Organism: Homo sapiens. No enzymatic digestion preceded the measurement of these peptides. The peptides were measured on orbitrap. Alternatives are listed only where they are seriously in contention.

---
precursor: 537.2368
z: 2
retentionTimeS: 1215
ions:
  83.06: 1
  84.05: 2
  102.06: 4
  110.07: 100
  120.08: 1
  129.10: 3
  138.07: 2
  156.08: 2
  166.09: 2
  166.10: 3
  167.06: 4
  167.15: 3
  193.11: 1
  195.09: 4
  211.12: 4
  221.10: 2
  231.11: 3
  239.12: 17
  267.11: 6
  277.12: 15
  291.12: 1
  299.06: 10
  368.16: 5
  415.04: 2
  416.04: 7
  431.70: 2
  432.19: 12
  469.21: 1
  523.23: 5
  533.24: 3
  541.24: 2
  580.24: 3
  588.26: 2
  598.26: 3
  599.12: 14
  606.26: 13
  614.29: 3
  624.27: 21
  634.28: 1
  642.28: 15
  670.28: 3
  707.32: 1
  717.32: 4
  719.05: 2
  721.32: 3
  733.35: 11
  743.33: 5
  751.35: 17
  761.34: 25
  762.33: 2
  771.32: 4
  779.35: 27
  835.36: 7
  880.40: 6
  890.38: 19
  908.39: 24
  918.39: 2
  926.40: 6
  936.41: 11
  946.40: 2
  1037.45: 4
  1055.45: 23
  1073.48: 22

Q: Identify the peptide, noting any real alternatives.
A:
- HTNSTTHEF	99%

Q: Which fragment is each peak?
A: 110.07 Imm-H; 779.35 b7; 761.34 b7-H2O; 908.39 b8; 624.27 b6-H2O; 890.38 b8-H2O; 751.35 a7; 239.12 b2; 277.12 y2-H2O; 642.28 b6; 432.19 y3; 936.41 y8; 835.36 y7; 267.11 int HE; 880.40 a8; 523.23 b5-H2O; 211.12 a2; 102.06 Imm-E; 614.29 a6; 721.32 y6; 533.24 y4; 166.09 y1; 541.24 b5; 918.39 y8-H2O; 84.05 Imm-E-H2O; 221.10 b2-H2O; 120.08 Imm-F; 634.28 y5; 469.21 int TTHE

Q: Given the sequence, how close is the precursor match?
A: Since the calculated m/z is 537.2360, the error works out to +1.5 ppm.

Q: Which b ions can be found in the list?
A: b2, b5, b6, b7 and b8.

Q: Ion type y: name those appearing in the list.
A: y1, y3, y4, y5, y6, y7 and y8.

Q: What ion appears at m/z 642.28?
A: m/z: 642.28 | Ion: b6 | Description: the first 6 residues (HTNSTT), charge 1+